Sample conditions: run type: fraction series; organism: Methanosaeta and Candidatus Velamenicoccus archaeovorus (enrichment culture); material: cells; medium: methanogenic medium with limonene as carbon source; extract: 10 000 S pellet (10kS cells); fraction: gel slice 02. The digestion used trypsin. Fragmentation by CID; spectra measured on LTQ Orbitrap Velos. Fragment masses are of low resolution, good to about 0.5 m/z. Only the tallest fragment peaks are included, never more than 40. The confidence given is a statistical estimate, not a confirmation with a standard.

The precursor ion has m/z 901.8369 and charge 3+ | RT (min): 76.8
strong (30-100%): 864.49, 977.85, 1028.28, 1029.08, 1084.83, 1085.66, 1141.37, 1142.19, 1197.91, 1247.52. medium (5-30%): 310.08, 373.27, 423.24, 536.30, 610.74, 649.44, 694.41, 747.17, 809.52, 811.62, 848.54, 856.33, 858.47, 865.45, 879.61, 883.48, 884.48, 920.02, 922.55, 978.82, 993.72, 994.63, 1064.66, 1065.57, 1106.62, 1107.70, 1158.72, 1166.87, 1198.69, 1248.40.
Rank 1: IPVIILTDQLLADSFAAIDALHPEK (0.99)
Mass error: -0.2 ppm; Bond coverage: 15 of 24; Precursor neutral mass: 2702.489 Da
Fragment ions: {"b3": 310.08, "y3": 373.27, "b4": 423.24, "b5": 536.30, "b6": 649.44, "y6": 694.41, "b14²⁺": 747.17, "y7": 809.52, "b15-H2O²⁺": 811.62, "b8-NH3": 848.54, "b16²⁺ or y16²⁺": 856.33, "y24³⁺": 864.49, "y17²⁺": 920.02, "y8": 922.55, "y18²⁺": 977.85, "b9 or y9": 993.72, "y19²⁺": 1028.28, "y10": 1064.66, "y10+i": 1065.57, "y20²⁺": 1084.83, "b10": 1106.62, "b10+i": 1107.70, "y21²⁺": 1141.37, "y22²⁺": 1197.91, "y23²⁺": 1247.52}